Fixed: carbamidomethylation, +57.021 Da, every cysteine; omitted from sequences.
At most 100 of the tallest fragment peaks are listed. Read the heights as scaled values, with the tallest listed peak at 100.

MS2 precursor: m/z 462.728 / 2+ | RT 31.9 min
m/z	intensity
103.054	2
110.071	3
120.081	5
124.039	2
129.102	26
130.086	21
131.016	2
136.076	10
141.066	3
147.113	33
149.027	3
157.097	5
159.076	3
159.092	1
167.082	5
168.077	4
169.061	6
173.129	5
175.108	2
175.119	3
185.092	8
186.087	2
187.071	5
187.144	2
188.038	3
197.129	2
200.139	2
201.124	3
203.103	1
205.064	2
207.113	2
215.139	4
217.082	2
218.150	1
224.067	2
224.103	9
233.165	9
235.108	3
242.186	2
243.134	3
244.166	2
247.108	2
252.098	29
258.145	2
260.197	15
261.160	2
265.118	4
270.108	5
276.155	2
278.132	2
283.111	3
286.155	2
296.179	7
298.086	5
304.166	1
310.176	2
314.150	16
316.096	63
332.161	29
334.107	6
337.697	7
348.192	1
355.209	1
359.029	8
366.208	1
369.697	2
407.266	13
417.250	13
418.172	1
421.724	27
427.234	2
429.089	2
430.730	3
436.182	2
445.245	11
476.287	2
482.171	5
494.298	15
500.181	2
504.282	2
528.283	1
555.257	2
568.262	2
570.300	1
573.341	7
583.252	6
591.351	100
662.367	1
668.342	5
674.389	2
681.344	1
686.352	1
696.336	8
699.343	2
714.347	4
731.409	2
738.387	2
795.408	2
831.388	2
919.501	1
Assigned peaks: y1 = 147.113, y2 = 260.197, y3 = 407.266, y4 = 494.298, y5 = 591.351, y5^2+ = 296.179, y6 = 738.387, y6^2+ = 369.697, y7 = 795.408, b2 = 187.071, b3 = 334.107, y1-H2O = 129.102, y1-NH3 = 130.086, y2-H2O = 242.186, y4-H2O = 476.287, y5-H2O = 573.341, y6-CH4SO = 674.389, y6-CH4SO^2+ = 337.697, y7-CH4SO = 731.409, b2-H2O = 169.061, b3-CH4SO = 270.108, b3-H2O = 316.096, b5-H2O = 500.181, b7-CH4SO = 714.347, a2 = 159.076, precursor-CH4SO^2+ = 430.730, internal PS-CO = 157.097, internal PS-H2O = 167.082, internal PS = 185.092, internal GM[+15.9949] = 205.064, internal SF-CO = 207.113, internal FL-CO = 233.165, internal SF = 235.108, internal FL = 261.160, internal PSF-H2O = 314.150, internal PSF = 332.161, internal SFL = 348.192, internal PSFL = 445.245, F immonium = 120.081
Match: EGM[+15.9949]PSFLK
Probability: 0.99
PTMs: oxidation on M3
Molecular formula: C41H65N9O13S
Monoisotopic mass: 923.4423 Da
Explained intensity: 66%
Cleavages seen: 7 of 7
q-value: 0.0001
Precursor neutral mass: 923.441 Da
Residues whose order the peaks leave open: none

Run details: Species in the dataset: Sulfurospirillum multivorans and Sulfurospirillum cavolei NBRC 109482. Sample details: material: cells; extract: crude extract, short SDS gel cleanup. Enzyme: trypsin. MS/MS on Orbitrap Fusion, fragmentation by HCD.